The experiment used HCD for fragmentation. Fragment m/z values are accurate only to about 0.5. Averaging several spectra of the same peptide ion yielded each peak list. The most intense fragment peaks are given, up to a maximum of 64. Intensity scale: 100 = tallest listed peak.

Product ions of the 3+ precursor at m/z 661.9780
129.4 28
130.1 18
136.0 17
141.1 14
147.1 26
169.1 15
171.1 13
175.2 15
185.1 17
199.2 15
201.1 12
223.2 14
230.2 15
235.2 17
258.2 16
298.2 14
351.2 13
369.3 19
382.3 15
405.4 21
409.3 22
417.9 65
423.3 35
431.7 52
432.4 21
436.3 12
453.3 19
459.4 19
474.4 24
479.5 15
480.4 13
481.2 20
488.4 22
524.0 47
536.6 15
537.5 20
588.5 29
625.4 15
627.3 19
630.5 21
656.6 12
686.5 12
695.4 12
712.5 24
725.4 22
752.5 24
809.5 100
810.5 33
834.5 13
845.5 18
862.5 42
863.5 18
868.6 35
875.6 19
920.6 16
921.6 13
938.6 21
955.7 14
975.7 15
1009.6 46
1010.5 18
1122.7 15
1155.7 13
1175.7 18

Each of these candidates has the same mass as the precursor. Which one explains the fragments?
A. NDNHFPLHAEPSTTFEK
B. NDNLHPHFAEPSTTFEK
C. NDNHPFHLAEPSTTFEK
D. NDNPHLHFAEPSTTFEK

It's C: NDNHPFHLAEPSTTFEK. In terms of matched b and y ions, the counts are 18 for A, 15 for B, 21 for C and 14 for D.

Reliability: very high, 99%
Peak annotations:
- y7, 809.5
- b7^2+, 431.7
- b9^2+, 524.0
- y9, 1009.6
- b7, 862.5
- y3, 423.3
- y7 isotope, 810.5
- b10^2+, 588.5
- y1, 147.1
- y13^2+, 752.5
- y6, 712.5
- b6, 725.4
- b8^2+, 488.4
- y11^2+, 630.5
- y8, 938.6
- b4, 481.2
- b10, 1175.7
- b7 isotope, 863.5
- y9 isotope, 1010.5
- y2-H2O, 258.2
- b8, 975.7
- y10, 1122.7
- b2, 230.2
- y5, 625.4
- a7, 834.5